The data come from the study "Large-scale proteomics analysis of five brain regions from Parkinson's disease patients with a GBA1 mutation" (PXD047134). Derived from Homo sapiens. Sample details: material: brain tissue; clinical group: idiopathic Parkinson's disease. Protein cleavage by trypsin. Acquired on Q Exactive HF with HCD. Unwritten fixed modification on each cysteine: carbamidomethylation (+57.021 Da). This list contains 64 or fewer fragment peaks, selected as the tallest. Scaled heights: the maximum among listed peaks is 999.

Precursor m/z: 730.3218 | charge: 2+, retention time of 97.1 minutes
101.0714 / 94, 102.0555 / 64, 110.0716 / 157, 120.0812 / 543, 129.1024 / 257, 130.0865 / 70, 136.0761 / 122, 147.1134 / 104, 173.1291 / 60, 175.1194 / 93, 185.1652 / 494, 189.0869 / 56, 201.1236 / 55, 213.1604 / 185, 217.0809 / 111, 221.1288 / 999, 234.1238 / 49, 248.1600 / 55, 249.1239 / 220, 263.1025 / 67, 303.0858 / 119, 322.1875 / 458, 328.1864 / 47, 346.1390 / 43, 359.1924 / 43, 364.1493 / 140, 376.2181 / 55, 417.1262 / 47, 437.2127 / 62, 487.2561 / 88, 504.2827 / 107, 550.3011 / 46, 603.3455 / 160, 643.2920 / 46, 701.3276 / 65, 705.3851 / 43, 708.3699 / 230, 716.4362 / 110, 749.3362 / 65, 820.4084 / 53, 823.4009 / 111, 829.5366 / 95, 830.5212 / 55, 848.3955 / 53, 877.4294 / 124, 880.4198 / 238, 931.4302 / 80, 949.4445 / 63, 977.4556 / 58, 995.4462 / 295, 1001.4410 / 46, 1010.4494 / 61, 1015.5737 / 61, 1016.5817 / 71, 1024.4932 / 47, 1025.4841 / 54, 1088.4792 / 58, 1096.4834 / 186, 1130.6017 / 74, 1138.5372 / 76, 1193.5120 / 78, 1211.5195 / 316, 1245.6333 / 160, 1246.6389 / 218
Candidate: TFDTN[Deamidated]GDGTIDFR, very high, 99%
PTMs: deamidation on N5
Elemental formula: C62H90N16O25
Monoisotopic mass: 1458.6263 Da
Share of listed intensity explained: 50%
Bonds covered: 10 of 12
Organism: Homo sapiens
Stretches of unproven order: T1-F2, G8-T9
Ion assignments:
221.13,a2
120.08,immonium F
322.19,y2
1211.52,y11
995.45,y9
880.42,y8
708.37,y6
249.12,b2
1096.48,y10
364.15,b3
823.40,y7
217.08,internal DT
175.12,y1
1193.51,y11-H2O
263.10,internal FD
437.21,y3
189.09,internal DT-CO
550.30,y4
346.14,b3-H2O